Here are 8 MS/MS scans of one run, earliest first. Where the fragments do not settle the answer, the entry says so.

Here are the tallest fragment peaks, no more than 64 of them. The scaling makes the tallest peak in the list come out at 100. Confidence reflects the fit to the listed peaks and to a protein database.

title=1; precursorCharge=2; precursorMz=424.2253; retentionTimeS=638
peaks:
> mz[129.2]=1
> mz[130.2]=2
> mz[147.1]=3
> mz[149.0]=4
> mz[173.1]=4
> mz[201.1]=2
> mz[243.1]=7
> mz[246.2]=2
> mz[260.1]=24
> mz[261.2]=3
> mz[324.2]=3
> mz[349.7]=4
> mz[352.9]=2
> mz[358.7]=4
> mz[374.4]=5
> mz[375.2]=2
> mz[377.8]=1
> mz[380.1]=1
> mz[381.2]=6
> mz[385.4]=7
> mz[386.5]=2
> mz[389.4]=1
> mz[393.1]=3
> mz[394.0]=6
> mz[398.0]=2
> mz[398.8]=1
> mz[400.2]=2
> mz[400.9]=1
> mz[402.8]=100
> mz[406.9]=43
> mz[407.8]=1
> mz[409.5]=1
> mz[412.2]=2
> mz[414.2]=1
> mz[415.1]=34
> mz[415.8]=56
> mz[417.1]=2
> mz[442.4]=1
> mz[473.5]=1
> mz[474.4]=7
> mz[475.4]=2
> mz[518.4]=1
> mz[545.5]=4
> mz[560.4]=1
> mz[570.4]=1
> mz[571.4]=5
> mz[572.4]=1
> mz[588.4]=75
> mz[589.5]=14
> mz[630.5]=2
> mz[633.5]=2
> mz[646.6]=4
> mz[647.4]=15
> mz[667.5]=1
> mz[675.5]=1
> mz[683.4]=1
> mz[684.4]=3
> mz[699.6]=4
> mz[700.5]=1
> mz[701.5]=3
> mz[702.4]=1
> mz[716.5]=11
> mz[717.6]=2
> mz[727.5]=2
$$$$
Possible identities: {"MQNGK[Carbamyl]VK": "probable, 85%", "none of these": "unlikely, 15%"}
Theoretical neutral mass: 846.4382 Da
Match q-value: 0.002
Stretches of unproven order: G4-V6
Fragment annotation:
- y1, 147.1
- y4, 474.4
- y5, 588.4
- y6, 716.5
- y6^2, 358.7
- b2, 260.1
- b6, 701.5
- y5-NH3, 571.4
- b2-NH3, 243.1
- b6-NH3, 684.4
- precursor-H2O^2, 415.1
- y4+i, 475.4
- y5-NH3+i, 572.4
- y5+i, 589.5
- b6+i, 702.4
- y6+i, 717.6

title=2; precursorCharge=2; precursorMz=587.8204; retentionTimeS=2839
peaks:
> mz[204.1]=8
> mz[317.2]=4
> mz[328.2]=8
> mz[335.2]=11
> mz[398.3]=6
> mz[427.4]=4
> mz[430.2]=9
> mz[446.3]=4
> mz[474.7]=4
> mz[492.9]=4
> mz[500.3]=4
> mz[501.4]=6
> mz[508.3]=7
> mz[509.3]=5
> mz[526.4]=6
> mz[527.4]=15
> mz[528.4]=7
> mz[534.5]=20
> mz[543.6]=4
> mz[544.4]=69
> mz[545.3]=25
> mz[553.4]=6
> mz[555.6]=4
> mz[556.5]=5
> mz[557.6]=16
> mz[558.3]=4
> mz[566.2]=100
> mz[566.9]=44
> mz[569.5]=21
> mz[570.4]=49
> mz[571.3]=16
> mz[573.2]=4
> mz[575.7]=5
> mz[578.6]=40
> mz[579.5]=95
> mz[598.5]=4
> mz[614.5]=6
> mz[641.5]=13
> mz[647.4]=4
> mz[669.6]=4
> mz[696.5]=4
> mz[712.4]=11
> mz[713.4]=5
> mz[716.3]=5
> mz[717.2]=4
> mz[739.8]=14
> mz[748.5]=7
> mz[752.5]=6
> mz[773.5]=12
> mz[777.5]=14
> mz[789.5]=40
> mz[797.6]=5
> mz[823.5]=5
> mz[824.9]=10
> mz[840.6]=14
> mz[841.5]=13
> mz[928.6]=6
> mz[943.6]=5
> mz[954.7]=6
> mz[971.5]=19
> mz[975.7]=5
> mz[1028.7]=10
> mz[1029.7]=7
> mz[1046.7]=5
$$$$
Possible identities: {"[Carbamyl]-RGAVTIAQMGK": "possible, 50%", "none of these": "possible, 50%"}
Fragment annotation:
- y2, 204.1
- y3, 335.2
- y5, 534.5
- y6, 647.4
- y7, 748.5
- y10, 975.7
- b3, 328.2
- b4, 427.4
- b6, 641.5
- b7, 712.4
- b8, 840.6
- b9, 971.5
- b10, 1028.7
- y3-H2O, 317.2
- y4-NH3, 446.3
- b8-NH3, 823.5
- b9-NH3, 954.7
- a9, 943.6
- precursor-H2O^2, 578.6
- b7+i, 713.4
- b10+i, 1029.7

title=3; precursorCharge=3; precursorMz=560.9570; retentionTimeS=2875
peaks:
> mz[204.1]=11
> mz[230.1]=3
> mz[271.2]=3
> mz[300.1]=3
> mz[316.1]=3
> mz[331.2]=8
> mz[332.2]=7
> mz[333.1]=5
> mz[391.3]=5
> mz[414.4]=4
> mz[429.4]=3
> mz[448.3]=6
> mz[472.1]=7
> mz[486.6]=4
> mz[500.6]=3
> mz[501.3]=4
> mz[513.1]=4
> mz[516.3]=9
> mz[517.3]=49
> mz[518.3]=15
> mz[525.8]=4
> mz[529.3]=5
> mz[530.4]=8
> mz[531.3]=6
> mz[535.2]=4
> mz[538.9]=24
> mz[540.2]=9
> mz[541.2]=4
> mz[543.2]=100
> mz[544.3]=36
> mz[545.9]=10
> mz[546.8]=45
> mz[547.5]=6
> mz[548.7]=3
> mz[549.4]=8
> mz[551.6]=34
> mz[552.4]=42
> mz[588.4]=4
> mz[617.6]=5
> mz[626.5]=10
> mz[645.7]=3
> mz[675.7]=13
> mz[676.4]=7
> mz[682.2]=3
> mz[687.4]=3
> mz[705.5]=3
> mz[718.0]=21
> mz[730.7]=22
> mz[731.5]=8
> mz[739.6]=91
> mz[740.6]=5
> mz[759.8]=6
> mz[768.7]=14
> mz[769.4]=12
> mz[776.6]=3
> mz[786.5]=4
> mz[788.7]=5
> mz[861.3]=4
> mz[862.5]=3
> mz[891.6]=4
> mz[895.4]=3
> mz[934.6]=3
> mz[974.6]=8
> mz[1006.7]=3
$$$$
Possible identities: {"[Carbamyl]-TGEVTRVGYKVEDGK": "probable, 85%", "none of these": "unlikely, 15%"}
Theoretical neutral mass: 1679.8479 Da
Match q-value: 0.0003
Stretches of unproven order: G2-E3, T5-R6, G8-Y9, K10-D13, G14-K15
Fragment annotation:
- y2, 204.1
- y8, 895.4
- y11^2, 626.5
- y14^2, 768.7
- b3, 331.2
- b6, 687.4
- b7, 786.5
- b9, 1006.7
- b13^2, 739.6
- y5-H2O, 529.3
- b13-H2O^2, 730.7
- y12^2 or y6, 675.7

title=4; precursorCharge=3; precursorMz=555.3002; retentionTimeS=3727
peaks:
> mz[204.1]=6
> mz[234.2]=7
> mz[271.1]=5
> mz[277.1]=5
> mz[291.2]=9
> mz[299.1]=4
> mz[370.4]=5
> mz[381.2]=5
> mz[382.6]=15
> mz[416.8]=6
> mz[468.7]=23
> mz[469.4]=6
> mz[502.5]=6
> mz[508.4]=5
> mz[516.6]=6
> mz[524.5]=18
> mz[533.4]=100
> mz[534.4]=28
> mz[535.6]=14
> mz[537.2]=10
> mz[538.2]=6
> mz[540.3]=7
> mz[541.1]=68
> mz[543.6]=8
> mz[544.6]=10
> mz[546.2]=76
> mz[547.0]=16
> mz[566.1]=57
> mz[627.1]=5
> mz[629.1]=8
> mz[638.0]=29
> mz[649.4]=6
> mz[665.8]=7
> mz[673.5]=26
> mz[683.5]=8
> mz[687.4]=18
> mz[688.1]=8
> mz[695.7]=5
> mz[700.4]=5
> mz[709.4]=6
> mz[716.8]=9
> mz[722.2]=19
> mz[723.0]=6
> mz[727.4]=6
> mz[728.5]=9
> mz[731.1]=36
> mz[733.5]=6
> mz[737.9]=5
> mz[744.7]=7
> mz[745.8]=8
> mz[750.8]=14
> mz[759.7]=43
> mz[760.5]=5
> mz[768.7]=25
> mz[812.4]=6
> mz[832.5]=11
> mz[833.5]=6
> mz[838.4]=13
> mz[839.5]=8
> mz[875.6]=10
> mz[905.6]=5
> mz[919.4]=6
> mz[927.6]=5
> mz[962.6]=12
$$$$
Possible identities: {"[Carbamyl]-VRIGNRIYDGSVSGK": "likely, 80%", "none of these": "unlikely, 20%"}
Fragment annotation:
- y2, 204.1
- y3, 291.2
- y7, 649.4
- y8, 812.4
- y10^2, 541.1
- y12^2, 627.1
- y13^2, 683.5
- b2, 299.1
- b4, 469.4
- b9^2, 566.1
- b11^2, 638.0
- b12^2, 687.4
- b13^2, 731.1
- b14^2, 759.7
- a2, 271.1

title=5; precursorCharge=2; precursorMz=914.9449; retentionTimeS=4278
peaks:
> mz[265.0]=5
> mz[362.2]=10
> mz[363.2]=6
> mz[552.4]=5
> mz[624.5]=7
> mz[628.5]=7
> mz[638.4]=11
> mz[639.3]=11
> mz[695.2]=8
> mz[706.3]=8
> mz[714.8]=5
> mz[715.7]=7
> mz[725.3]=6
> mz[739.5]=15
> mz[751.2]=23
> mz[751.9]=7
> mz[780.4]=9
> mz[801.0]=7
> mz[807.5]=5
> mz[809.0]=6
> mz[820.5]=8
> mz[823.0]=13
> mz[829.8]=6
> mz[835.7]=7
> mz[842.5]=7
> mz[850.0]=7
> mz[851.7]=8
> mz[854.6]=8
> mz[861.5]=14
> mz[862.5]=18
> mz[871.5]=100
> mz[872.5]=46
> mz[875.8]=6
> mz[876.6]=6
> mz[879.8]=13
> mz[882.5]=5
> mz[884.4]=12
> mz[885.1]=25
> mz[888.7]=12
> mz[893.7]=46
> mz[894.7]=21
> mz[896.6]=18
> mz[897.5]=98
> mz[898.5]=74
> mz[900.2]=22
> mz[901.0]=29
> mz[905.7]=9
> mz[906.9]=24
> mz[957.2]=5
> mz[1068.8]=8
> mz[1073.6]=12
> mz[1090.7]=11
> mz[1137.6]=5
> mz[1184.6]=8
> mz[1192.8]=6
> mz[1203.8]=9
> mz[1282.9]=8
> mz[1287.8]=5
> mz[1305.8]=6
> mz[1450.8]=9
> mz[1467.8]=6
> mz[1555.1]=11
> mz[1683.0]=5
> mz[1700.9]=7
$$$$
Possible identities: {"[Carbamyl]-QVEFGSAGRDITYSQK": "unlikely, 35%", "none of these": "likely, 65%"}
Fragment annotation:
- y3, 362.2
- y6, 739.5
- y7, 854.6
- y12, 1282.9
- y13^2, 715.7
- y15^2, 829.8
- b10, 1090.7
- b11, 1203.8
- b13, 1467.8
- b15, 1683.0
- y15-H2O^2, 820.5
- b10-NH3, 1073.6
- b12-NH3, 1287.8
- b13-NH3, 1450.8

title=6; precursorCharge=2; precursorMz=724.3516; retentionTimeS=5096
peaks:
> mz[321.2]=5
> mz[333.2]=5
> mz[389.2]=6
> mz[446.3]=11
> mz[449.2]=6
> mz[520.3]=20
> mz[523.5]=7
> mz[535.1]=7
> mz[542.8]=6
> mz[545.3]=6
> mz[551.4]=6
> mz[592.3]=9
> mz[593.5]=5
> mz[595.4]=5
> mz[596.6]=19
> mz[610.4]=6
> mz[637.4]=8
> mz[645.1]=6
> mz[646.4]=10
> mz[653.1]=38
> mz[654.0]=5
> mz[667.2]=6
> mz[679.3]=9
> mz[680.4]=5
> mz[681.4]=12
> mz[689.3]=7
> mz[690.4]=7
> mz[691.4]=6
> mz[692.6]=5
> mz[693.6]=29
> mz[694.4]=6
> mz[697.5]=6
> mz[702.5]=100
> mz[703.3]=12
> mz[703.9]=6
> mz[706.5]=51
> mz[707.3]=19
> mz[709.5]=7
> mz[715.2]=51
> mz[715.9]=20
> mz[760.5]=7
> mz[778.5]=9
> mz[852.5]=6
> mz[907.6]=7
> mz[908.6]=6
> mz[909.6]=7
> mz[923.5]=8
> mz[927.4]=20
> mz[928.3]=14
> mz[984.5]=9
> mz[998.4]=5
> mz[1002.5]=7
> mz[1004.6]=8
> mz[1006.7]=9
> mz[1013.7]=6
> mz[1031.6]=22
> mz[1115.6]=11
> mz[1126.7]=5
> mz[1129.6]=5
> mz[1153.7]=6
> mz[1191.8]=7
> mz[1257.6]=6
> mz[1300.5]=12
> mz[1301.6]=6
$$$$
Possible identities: {"[Carbamyl]-LDATDNETVIDAK": "unlikely, 25%", "none of these": "likely, 75%"}
Fragment annotation:
- y3, 333.2
- y4, 446.3
- y5, 545.3
- y6, 646.4
- y9, 1004.6
- b9, 1002.5
- b10, 1115.6
- b9-H2O, 984.5
- precursor-H2O^2, 715.2

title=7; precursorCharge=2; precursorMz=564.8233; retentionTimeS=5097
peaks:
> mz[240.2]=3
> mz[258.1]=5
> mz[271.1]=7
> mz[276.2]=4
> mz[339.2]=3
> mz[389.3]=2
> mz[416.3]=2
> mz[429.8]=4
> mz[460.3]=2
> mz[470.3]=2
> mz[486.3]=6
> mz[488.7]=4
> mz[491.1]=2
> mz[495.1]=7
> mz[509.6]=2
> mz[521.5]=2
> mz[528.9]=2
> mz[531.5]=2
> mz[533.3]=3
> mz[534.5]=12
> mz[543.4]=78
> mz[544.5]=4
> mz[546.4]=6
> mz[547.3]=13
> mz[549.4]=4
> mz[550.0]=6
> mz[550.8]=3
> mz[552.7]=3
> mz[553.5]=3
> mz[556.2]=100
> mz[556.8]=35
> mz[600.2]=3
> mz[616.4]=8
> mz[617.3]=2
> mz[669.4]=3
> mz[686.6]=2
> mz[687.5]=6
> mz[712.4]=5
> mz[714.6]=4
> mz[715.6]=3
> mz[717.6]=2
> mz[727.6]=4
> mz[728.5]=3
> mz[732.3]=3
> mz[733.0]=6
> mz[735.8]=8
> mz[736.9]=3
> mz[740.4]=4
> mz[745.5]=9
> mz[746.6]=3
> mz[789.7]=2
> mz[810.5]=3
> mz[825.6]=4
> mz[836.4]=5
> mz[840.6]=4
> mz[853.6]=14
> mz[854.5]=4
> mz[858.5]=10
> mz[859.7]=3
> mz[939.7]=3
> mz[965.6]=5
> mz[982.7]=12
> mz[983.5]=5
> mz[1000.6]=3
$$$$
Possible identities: {"[Carbamyl]-NIIERAIEK": "probable, 90%"}
Theoretical neutral mass: 1127.6299 Da
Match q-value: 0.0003
Stretches of unproven order: N1-I2
Fragment annotation:
- y2, 276.2
- y3, 389.3
- y4, 460.3
- y5, 616.4
- y6, 745.5
- y7, 858.5
- b2, 271.1
- b5, 669.4
- b6, 740.4
- b7, 853.6
- b8, 982.7
- y7-H2O, 840.6
- b7-NH3, 836.4
- b8-NH3, 965.6
- a6, 712.4
- precursor-H2O^2, 556.2
- y5+i, 617.3
- y6+i, 746.6
- b7+i, 854.5
- y7+i, 859.7
- b8+i, 983.5

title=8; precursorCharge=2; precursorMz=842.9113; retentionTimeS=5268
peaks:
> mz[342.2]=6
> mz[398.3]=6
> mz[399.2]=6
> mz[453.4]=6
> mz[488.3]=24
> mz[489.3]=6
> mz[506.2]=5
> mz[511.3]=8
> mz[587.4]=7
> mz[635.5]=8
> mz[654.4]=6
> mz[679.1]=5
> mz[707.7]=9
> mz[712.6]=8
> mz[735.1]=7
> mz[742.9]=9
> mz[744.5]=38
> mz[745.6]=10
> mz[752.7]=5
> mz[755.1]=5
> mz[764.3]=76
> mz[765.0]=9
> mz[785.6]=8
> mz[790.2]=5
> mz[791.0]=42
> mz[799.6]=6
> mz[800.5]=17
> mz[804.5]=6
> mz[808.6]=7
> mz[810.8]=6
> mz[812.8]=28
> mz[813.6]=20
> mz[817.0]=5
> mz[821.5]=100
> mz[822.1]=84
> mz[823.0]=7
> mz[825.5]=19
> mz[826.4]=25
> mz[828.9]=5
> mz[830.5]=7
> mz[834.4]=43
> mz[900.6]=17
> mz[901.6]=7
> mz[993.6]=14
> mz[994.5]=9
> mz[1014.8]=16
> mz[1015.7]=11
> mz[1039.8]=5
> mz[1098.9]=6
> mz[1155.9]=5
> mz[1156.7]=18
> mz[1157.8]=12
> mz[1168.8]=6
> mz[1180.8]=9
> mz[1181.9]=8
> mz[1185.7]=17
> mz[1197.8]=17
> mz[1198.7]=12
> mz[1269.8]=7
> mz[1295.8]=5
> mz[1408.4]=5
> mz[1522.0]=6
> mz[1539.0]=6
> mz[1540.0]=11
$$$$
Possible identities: {"[Carbamyl]-DLGSIYYSRVPEDK": "likely, 80%", "none of these": "unlikely, 20%"}
Fragment annotation:
- y4, 488.3
- y5, 587.4
- y7, 830.5
- y8, 993.6
- y9, 1156.7
- y10, 1269.8
- y10^2, 635.5
- y11^2, 679.1
- y12^2, 707.7
- y13^2, 764.3
- b10, 1197.8
- b13, 1539.0
- y7-NH3, 813.6
- b4-H2O, 398.3
- b5-H2O, 511.3
- b10-NH3, 1180.8
- y4+i, 489.3
- y8+i, 994.5
- y9+i, 1157.8
- b10-NH3+i, 1181.9
- b10+i, 1198.7

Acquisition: In terms of species, the sample is from Bacillus subtilis subsp. subtilis str. 168. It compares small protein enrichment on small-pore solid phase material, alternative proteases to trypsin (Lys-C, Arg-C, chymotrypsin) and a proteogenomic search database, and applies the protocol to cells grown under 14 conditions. Recorded for this sample: strain: 168 trp+; material: cells; extract: Lys-C digest; method: LTQ Orbitrap Elite, CID. enzyme=trypsin. The spectra were recorded with CID fragmentation. Expect fragment mass errors of up to 0.5 m/z.